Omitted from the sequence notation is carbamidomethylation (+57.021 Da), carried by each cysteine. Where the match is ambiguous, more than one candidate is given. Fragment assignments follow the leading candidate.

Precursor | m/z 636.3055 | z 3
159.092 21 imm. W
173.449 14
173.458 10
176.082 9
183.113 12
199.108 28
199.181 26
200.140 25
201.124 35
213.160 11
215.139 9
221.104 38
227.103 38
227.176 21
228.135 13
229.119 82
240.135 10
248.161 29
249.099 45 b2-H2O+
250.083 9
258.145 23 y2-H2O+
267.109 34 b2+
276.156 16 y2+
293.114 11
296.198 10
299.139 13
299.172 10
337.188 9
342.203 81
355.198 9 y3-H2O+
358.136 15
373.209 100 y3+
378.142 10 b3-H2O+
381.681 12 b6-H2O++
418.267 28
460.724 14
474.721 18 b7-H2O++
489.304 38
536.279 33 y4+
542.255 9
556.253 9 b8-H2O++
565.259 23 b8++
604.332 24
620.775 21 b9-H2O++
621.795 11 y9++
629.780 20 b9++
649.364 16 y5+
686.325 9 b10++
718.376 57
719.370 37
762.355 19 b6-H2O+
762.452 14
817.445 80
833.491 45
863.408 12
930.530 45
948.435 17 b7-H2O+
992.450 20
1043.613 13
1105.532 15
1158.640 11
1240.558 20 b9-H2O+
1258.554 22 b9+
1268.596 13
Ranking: {"EHELRDWYELYPEK": "99%"}
PTMs: none
Elemental formula: C88H123N21O27
Error: +2.6 ppm
Matched intensity: 33%
Cleavages seen: 7 of 13
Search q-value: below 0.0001
Source protein: Alpha-1,4 glucan phosphorylase (glgP, D5RDL7)
Protein positions: 445-458
Observed mass: 1905.895 Da
Order taken from the database: E1-H2, E3-R5, D6-Y8, E13-K14

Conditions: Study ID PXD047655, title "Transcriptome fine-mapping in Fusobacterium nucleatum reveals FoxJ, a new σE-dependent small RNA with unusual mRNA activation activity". organism=Fusobacterium nucleatum subsp. nucleatum ATCC 23726. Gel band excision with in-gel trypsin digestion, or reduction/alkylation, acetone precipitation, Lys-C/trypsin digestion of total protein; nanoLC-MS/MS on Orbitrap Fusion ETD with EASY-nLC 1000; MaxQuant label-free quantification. Sample details: strain: ATCC 23726; material: cells; genome: NZ_CP028109.1. Proteins were cut into peptides with trypsin. Instrument: Orbitrap Fusion, HCD.